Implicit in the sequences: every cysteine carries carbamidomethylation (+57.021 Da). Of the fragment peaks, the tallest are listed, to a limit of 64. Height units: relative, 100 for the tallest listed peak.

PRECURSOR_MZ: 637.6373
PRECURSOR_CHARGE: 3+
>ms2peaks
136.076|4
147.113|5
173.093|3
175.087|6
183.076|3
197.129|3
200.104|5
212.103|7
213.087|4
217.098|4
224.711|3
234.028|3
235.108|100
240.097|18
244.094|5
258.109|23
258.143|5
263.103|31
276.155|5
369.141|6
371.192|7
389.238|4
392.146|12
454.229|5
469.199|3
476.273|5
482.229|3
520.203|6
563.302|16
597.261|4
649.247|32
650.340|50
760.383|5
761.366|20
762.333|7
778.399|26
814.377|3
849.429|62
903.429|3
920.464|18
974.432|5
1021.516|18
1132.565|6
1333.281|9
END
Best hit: DFEQEIQTAAQSSSLEK 99%
PTMs: none; Chemical formula: C80H127N21O33; Theoretical neutral mass: 1909.8905 Da; Bond coverage: 15 of 16; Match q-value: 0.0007; Termini: one end was not made by the enzyme; Residues the ladder does not order: D1-F2
Peaks accounted for: 235.108 = a2, 849.429 = y8, 650.340 = y6, 649.247 = b5, 263.103 = b2, 778.399 = y7, 258.109 = int EQ, 761.366 = y7-17, 1021.516 = y10, 920.464 = y9, 240.097 = int EQ-18, 563.302 = y5, 392.146 = b3, 762.333 = b6, 371.192 = int QEI, 520.203 = b4, 258.143 = y2-18, 760.383 = y14^2, 476.273 = y4, 147.113 = y1, 276.155 = y2, 200.104 = int AQ, 389.238 = y3, 903.429 = y9-17, 173.093 = int TA

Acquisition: The material is from Verticillium dahliae JR2. Sample details: strain: JR2; material: mycelium; medium: potato dextrose medium; time: 72 h growth; extract: GFP-Trap affinity pull-down. Enzymatic digestion was performed using trypsin. The instrument in this experiment was Q Exactive HF. Peaks come from MaxQuant's processed lists, in which most multiply charged fragments are given as 1+.